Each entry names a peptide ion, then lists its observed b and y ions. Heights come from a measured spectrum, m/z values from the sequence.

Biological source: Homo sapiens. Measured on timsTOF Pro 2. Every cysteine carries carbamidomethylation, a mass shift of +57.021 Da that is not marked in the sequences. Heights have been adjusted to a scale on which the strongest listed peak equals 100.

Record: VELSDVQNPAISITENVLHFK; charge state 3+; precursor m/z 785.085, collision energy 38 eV
229.118(21) (b2)
294.181(14) (y2)
342.202(23) (b3)
379.221(9) (y6++)
429.234(14) (b4)
431.240(19) (y3)
443.743(9) (y7++)
494.267(9) (y8++)
544.261(20) (b5)
544.324(11) (y4)
550.809(20) (y9++)
594.325(12) (y10++)
643.330(15) (b6)
643.393(10) (y5)
650.867(9) (y11++)
686.385(10) (y12++)
734.912(31) (y13++)
757.436(14) (y6)
771.388(17) (b7)
791.933(46) (y14++)
855.962(41) (y15++)
885.431(21) (b8)
886.478(27) (y7)
905.497(6) (y16++)
963.010(62) (y17++)
982.484(9) (b9)
987.526(48) (y8)
1006.526(100) (y18++)
1053.521(13) (b10)
1063.068(59) (y19++)
1100.610(7) (y9)
1104.071(7) (b20++)
1127.589(14) (y20++)
1166.605(6) (b11)
1187.642(31) (y10)
1253.637(3) (b12)
1300.726(14) (y11)
1371.763(7) (y12)
1468.816(7) (y13)
1582.859(5) (y14)

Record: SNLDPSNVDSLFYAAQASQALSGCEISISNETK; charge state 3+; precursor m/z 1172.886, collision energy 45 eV
248.160(100) (y2)
377.203(53) (y3)
430.193(69) (b4)
527.246(80) (b5)
578.278(58) (y5)
614.278(45) (b6)
691.362(46) (y6)
778.394(56) (y7)
818.896(65) (y15++)
827.389(75) (b8)
891.478(48) (y8)
942.416(98) (b9)
961.960(97) (y18++)
997.478(60) (y19++)
1020.521(55) (y9)
1142.532(71) (b11)
1180.551(58) (y10)
1188.063(77) (y22++)
1237.573(20) (y11)
1288.121(9) (y24++)
1324.605(29) (y12)
1437.689(30) (y13)
1508.726(9) (y14)
1594.738(44) (b15)

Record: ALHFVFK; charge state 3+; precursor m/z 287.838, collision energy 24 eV
294.181(35) (y2)
322.187(99) (b3)
393.250(46) (y3)
395.734(98) (y6++)
540.318(100) (y4)
715.393(9) (b6)

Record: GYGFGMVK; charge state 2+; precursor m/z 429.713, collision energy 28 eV
246.181(34) (y2)
278.114(58) (b3)
377.222(100) (y3)
434.243(56) (y4)
581.312(80) (y5)
638.333(65) (y6)
801.396(35) (y7)

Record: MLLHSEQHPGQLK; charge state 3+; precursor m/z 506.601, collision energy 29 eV
260.197(64) (y2)
358.216(38) (b3)
445.277(38) (y4)
495.275(57) (b4)
512.265(100) (y9++)
542.330(49) (y5)
580.794(72) (y10++)
582.307(59) (b5)
629.804(68) (b11++)
637.336(51) (y11++)
679.389(37) (y6)
686.346(48) (b12++)
693.878(38) (y12++)
711.349(46) (b6)
807.447(33) (y7)
839.408(37) (b7)
976.467(23) (b8)
1023.522(43) (y9)
1130.541(28) (b10)

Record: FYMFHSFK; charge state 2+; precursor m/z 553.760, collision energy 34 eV
294.181(40) (y2)
311.139(35) (b2)
381.213(23) (y3)
518.272(18) (y4)
589.248(23) (b4)
665.341(23) (y5)
796.381(100) (y6)
813.339(18) (b6)
959.444(35) (y7)

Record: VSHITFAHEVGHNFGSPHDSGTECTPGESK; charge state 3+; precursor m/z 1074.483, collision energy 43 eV
117.576(8) (y2++)
363.187(8) (y3)
420.209(72) (y4)
437.251(45) (b4)
517.262(62) (y5)
589.801(8) (b11++)
685.367(54) (b6)
715.352(66) (b13++)
751.315(100) (y14++)
893.463(78) (b8)
907.383(8) (y8)
909.440(8) (b17++)
977.969(20) (b18++)
1449.641(8) (y27++)

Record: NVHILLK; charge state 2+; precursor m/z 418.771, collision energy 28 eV
260.197(43) (y2)
351.178(58) (b3)
373.281(48) (y3)
464.262(100) (b4)
486.365(34) (y4)
577.346(34) (b5)
623.424(27) (y5)
690.430(17) (b6)
722.492(17) (y6)

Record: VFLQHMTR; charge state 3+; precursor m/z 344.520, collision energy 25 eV
272.637(100) (y4++)
407.207(30) (y3)
544.266(75) (y4)
672.325(76) (y5)
785.409(23) (y6)

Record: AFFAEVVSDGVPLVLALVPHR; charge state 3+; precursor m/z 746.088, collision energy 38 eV
366.181(46) (b3)
409.231(41) (y3)
437.218(22) (b4)
508.299(40) (y4)
557.858(38) (y10++)
566.261(33) (b5)
607.393(25) (y11++)
621.383(23) (y5)
635.903(39) (y12++)
665.329(63) (b6)
692.420(100) (y6)
693.417(52) (y13++)
736.933(11) (y14++)
764.398(24) (b7)
786.467(31) (y15++)
805.504(53) (y7)
851.430(21) (b8)
900.523(44) (y17++)
904.573(36) (y8)
966.457(21) (b9)
1017.657(21) (y9)
1023.478(22) (b10)
1114.709(7) (y10)
1122.547(27) (b11)
1270.799(13) (y12)
1332.683(17) (b13)
1385.826(21) (y13)
1571.927(15) (y15)